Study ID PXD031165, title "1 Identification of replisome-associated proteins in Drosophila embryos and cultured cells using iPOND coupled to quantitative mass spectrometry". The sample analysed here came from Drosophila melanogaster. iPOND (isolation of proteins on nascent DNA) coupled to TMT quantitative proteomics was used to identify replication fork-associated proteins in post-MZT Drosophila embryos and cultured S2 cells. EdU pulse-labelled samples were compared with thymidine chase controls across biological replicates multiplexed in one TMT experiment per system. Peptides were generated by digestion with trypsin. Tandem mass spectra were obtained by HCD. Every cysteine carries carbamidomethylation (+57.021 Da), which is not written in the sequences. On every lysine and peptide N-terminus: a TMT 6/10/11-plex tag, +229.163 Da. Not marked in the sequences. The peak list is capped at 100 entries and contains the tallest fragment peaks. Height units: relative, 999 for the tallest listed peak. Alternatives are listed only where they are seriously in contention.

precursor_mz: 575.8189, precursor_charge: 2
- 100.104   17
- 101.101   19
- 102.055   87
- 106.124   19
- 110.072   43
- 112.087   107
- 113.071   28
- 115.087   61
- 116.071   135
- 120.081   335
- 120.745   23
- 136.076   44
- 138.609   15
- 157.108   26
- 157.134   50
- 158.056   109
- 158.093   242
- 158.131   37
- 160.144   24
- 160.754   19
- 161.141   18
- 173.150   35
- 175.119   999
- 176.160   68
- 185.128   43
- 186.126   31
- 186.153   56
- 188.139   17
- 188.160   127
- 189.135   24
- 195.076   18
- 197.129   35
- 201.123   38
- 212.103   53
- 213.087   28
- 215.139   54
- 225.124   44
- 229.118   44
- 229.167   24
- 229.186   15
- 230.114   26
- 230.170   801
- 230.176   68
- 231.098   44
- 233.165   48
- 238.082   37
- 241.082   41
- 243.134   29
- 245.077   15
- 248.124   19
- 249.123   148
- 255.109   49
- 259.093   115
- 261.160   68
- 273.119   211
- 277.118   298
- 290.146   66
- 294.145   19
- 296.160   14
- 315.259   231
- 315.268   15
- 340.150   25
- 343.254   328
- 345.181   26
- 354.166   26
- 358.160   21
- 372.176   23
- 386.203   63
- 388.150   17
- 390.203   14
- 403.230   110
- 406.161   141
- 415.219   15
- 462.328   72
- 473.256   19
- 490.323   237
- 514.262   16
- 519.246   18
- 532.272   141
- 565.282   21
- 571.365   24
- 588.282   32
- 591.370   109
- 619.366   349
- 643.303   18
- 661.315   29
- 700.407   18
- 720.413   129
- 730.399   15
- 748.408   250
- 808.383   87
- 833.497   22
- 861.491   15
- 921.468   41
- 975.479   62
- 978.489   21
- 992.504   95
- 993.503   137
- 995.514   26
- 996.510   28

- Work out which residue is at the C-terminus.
  Arginine [R].

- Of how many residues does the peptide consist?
  7 amino acid residues.

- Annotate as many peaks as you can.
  {"175.119": "y1 +R", "290.146": "y2 +D", "403.230": "y3 +L", "532.272": "y4 +E", "661.315": "y5 +E", "808.383": "y6 +F", "343.254": "b1 +L", "490.323": "b2 +F", "619.366": "b3 +E", "748.408": "b4 +E", "861.491": "b5 +L", "157.108": "y1-H2O", "158.093": "y1-NH3", "273.119": "y2-NH3", "386.203": "y3-NH3", "514.262": "y4-H2O", "643.303": "y5-H2O", "730.399": "b4-H2O", "315.259": "a1", "462.328": "a2", "591.370": "a3", "720.413": "a4", "833.497": "a5", "201.123": "int LD-CO", "215.139": "int EL-CO", "225.124": "int EL-H2O", "229.118": "int LD", "231.098": "int EE-CO", "241.082": "int EE-H2O", "243.134": "int EL", "249.123": "int FE-CO", "259.093": "int EE", "277.118": "int FE", "340.150": "int ELD-H2O", "354.166": "int EEL-H2O", "358.160": "int ELD", "372.176": "int EEL", "388.150": "int FEE-H2O", "406.161": "int FEE", "519.246": "int FEEL", "102.055": "immonium E", "112.087": "immonium R-NH3", "120.081": "immonium F", "230.170": "whole tag"}

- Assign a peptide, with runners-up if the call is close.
  LFEELDR
Match probability: 99%

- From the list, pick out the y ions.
  y1, y2, y3, y4, y5 and y6.

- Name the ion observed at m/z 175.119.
  Ion y1 is the peak at m/z 175.119: the last residue (R), charge 1+.